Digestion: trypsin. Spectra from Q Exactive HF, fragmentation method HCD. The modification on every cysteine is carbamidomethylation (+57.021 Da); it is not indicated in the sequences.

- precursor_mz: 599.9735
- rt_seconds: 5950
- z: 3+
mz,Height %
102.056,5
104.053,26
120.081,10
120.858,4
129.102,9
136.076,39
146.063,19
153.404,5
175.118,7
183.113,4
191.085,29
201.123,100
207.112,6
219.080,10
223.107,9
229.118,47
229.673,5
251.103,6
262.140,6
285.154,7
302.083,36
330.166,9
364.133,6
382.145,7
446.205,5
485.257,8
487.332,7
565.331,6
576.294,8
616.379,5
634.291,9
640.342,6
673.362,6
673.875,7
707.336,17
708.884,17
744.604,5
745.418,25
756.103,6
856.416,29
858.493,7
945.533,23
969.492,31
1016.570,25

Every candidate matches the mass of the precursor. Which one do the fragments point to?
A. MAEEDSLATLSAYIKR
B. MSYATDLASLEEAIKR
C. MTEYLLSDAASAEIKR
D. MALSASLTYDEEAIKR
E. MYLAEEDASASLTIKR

The answer is B. b and y ions that find a matching peak: 1 for A, 12 for B, 2 for C, 4 for D and 1 for E.

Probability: 99%
Ion assignments: immonium Y at 136.076, a2 at 191.085, immonium M at 104.053, y6 at 745.418, y9 at 1016.570, y8 at 945.533, y13^2 at 708.884, b2 at 219.080, internal-TDL at 330.166, y4 at 487.332, y1 at 175.118, b3 at 382.145, y7 at 858.493, y12^2 at 673.362, y10^2 at 565.331, b3-H2O at 364.133, immonium E at 102.056, y5 at 616.379